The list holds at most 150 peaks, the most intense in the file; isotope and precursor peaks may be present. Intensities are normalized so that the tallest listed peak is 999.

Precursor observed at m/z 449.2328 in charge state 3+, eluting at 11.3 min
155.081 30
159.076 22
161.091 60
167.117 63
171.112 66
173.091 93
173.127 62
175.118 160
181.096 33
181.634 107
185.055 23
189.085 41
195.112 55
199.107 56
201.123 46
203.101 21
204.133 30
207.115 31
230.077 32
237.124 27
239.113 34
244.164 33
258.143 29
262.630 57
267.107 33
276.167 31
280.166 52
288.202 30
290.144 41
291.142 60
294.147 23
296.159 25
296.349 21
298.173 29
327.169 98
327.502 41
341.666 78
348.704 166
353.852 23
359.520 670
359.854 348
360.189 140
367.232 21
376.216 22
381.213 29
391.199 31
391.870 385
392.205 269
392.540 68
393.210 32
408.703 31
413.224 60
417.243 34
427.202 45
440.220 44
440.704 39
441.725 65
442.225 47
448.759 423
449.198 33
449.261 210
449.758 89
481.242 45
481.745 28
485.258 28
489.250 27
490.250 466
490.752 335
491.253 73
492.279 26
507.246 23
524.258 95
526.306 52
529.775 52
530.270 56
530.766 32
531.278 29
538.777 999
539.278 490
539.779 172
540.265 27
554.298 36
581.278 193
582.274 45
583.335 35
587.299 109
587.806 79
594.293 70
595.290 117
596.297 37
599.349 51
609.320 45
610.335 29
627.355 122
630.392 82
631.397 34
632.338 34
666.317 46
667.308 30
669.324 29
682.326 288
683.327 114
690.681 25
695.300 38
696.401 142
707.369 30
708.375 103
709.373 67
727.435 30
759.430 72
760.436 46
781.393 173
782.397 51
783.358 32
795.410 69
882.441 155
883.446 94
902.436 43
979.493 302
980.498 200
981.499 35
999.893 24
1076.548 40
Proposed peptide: TAPPPTVTGPHDR (99%)
Formula: C58H92N18O19 | Monoisotopic mass: 1344.6786 Da | Matched intensity: 68% | Bonds covered: 11 of 12 | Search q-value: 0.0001
Fragment ions: 155.08 -> b2-18; 159.08 -> TG internal; 167.12 -> PP-28 internal; 171.11 -> PT-28 internal; 173.09 -> b2; 173.13 -> TV-28 internal; 175.12 -> y1; 181.10 -> PT-18 internal; 195.11 -> PP internal; 199.11 -> PT internal; 201.12 -> TV internal; 258.14 -> VTG internal; 262.63 -> y4(2+); 280.17 -> PTV-18 internal; 290.14 -> y2; 291.14 -> y5(2+); 296.16 -> PPT internal; 298.17 -> PTV internal; 341.67 -> y6(2+); 359.52 -> y10(3+); 359.85 -> y10(3+) isotope; 360.19 -> y10(3+) 2nd isotope; 391.20 -> y7(2+); 391.87 -> y11(3+); 392.21 -> y11(3+) isotope; 392.54 -> y11(3+) 2nd isotope; 393.21 -> PPPT internal; 427.20 -> y3; 441.73 -> y8(2+); 442.23 -> y8(2+) isotope; 481.24 -> y9-18(2+); 481.75 -> y9-18(2+) isotope; 490.25 -> y9(2+); 490.75 -> y9(2+) isotope; 491.25 -> y9(2+) 2nd isotope; 492.28 -> PPPTV internal; 524.26 -> y4; 529.78 -> y10-18(2+); 530.27 -> y10-17(2+); 530.77 -> y10-17(2+) isotope; 538.78 -> y10(2+); 539.28 -> y10(2+) isotope; 539.78 -> y10(2+) 2nd isotope; 581.28 -> y5; 587.30 -> y11(2+); 587.81 -> y11(2+) isotope; 682.33 -> y6; 683.33 -> y6 isotope; 781.39 -> y7; 782.40 -> y7 isotope; 882.44 -> y8; 883.45 -> y8 isotope; 979.49 -> y9; 980.50 -> y9 isotope; 981.50 -> y9 2nd isotope; 1076.55 -> y10

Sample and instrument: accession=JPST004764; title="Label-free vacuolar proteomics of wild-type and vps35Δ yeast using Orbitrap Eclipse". Source species: Saccharomyces cerevisiae. Conditions of this sample: strain: BY4741; material: isolated vacuoles; genotype: vps35 deletion; time: stationary phase. Cleavage enzyme: trypsin. Acquired on Orbitrap Eclipse with HCD.